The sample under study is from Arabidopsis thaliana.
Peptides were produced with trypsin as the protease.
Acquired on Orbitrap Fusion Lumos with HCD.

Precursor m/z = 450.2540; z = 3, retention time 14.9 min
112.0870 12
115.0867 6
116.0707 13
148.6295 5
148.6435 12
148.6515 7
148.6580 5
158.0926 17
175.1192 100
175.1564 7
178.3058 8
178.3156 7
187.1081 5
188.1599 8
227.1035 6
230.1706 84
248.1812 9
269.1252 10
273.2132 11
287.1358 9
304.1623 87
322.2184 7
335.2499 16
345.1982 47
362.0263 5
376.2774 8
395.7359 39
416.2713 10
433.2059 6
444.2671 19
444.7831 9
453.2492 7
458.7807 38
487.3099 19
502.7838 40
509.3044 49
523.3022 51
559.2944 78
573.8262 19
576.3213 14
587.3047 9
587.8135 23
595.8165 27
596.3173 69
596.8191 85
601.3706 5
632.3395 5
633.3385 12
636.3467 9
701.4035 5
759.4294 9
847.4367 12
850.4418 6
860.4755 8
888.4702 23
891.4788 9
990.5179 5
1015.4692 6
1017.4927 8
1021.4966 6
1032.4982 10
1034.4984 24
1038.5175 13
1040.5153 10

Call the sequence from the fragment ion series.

Precursor m/z = 450.2540, charge = 3+, neutral mass = 1347.740 Da.

y ladder, read from the C-terminal end, beginning with water plus a proton (19.018):
y1 175.1192: +156.1014 = R
y2 304.1623: +129.0431 = E
y3 433.2059: +129.0436 = E
Between the last y ion and the whole peptide (MH+): 915.54 = an open gap

Series: b; read from: N-terminus; start: a proton (1.007):
b1 345.1982: +344.1909 = D with the terminal +229.16
b2 444.2671: +99.0689 = V
b3 559.2944: +115.0273 = D

The complement of y 433.2059 lies 357.25 from b 559.2944: K(+229.16)

Record: peptide [+229.1629]-DVDK[+229.1629]EER, matched; mass 1347.740 Da, calculated.

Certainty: 99%
Peak identities: 175.1192: y1, 304.1623: y2, 230.1706: cleaved tag, 559.2944: b3, 523.3022: b5^2, 345.1982: b1, 502.7838: y6^2, 395.7359: y4^2, 458.7807: b4^2, 888.4702: y5-NH3, 487.3099: internal-K[+229.1629]E, 444.2671: b2, 158.0926: y1-NH3, 112.0870: immonium R-NH3, 416.2713: a2, 287.1358: y2-NH3, 453.2492: y5^2, 433.2059: y3, 701.4035: internal-VDK[+229.1629]E